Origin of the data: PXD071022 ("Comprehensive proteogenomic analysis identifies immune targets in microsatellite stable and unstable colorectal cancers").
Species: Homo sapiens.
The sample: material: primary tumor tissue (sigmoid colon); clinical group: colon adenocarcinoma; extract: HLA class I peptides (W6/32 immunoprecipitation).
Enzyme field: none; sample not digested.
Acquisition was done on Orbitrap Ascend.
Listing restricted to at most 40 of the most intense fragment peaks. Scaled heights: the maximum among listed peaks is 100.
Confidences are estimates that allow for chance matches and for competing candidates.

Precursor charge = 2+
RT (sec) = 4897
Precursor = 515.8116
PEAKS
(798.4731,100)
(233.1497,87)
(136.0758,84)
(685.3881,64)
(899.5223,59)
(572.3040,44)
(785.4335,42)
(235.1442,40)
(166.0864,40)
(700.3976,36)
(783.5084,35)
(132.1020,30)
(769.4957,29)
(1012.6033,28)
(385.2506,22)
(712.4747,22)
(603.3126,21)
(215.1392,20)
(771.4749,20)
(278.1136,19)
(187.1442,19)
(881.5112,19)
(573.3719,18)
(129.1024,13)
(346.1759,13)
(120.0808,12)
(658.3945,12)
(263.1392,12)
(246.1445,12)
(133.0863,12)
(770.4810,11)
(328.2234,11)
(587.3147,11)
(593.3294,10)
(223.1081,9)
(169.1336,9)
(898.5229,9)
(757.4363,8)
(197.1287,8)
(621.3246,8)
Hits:
1) KSLENILTL, probability 65%
2) KESQVLLTL, probability 25%
Another sequence also explains some of the peaks.
Matched peaks, taking the likeliest candidate: 798.47 -> b7 | 233.15 -> y2 | 685.39 -> b6 | 899.52 -> b8 | 572.30 -> b5 | 132.10 -> y1 | 215.14 -> y2-H2O | 881.51 -> b8-H2O | 770.48 -> a7 | 328.22 -> y3-H2O